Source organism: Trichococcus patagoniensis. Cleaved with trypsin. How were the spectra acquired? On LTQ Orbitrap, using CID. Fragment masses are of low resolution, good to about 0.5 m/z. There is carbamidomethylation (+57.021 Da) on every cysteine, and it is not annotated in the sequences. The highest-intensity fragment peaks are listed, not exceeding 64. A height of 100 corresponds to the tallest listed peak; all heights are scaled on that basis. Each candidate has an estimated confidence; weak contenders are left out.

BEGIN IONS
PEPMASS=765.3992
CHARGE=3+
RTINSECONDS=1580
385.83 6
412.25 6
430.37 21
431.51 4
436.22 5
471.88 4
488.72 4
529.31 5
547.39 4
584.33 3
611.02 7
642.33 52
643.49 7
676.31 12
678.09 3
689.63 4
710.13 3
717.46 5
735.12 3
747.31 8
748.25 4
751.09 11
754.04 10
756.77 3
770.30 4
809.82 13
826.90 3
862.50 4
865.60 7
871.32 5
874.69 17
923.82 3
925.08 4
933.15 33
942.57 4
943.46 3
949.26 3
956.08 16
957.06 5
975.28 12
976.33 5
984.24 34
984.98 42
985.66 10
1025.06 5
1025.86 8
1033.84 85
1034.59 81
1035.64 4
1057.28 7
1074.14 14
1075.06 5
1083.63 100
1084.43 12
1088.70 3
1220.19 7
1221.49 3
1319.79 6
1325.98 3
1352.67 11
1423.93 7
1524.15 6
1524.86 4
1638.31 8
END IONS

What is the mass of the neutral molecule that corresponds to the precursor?
2293.176 Da, found by subtracting 1.00728 from the m/z and multiplying the difference by 3.

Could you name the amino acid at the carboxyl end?
It is arginine (R).

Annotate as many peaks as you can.
430.37 y4 | 642.33 y6 | 770.30 y7 | 385.83 y7^2 | 871.32 y8 | 436.22 y8^2 | 942.57 y9 | 471.88 y9^2 | 1319.79 y12 | 809.82 y15^2 | 874.69 y16^2 | 956.08 y17^2 | 984.24 y18^2 | 1033.84 y19^2 | 1083.63 y20^2 | 547.39 b5 | 676.31 b6 | 862.50 b8 | 1352.67 b12 | 1524.86 b14 | 826.90 b15^2 | 933.15 b17^2 | 412.25 y4-H2O | 754.04 b14-H2O^2 | 975.28 b9 or y18-H2O^2 | 431.51 y4 isotope | 643.49 y6 isotope | 943.46 y9 isotope

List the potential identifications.
KVVGYEGEIVYDATKPDGTPR [99%]

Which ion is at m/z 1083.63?
The ion at m/z 1083.63 is y20^2, corresponding to the last 20 residues (VVGYEGEIVYDATKPDGTPR), charge 2+.

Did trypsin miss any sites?
Cleavage was missed after K1, for a total of 1.